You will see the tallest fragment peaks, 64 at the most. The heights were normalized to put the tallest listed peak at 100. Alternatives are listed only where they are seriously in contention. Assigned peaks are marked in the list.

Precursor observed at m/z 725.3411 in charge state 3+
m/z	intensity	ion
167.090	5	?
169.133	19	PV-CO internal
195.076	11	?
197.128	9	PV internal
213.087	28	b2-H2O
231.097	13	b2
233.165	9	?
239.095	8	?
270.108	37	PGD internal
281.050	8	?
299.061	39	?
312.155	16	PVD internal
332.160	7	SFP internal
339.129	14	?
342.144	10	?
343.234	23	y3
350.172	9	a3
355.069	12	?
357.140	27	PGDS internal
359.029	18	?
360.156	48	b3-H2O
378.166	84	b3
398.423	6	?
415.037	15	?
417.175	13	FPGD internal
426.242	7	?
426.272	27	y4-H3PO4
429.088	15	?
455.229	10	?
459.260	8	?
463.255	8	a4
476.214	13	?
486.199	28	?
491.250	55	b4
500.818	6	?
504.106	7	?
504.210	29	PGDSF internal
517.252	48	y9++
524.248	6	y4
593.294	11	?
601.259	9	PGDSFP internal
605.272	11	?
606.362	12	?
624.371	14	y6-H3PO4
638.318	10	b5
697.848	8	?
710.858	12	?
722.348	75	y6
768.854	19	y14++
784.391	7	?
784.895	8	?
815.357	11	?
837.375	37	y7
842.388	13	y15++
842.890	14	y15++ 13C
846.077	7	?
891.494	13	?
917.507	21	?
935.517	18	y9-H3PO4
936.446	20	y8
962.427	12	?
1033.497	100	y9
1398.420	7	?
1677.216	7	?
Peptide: [Acetyl]-STFIFPGDSFPVDPTT[Phospho]PVK
Est. probability: 98%
Formula: C99H145N20O33P
Theoretical neutral mass: 2173.0021 Da
Mass error: -0.3 ppm
Matched intensity: 68%
Backbone bonds with an ion: 10 of 18
Neutral mass: 2173.001 Da
Order taken from the database: S1-T2, P6-F10, P14-T15, P17-K19

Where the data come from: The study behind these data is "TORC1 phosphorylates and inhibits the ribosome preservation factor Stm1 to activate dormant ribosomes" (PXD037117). Organisms in this study: Saccharomyces cerevisiae and Homo sapiens. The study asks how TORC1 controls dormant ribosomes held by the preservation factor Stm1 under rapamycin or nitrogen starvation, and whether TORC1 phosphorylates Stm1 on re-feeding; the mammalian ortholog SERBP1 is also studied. Instrument = Orbitrap Fusion Lumos.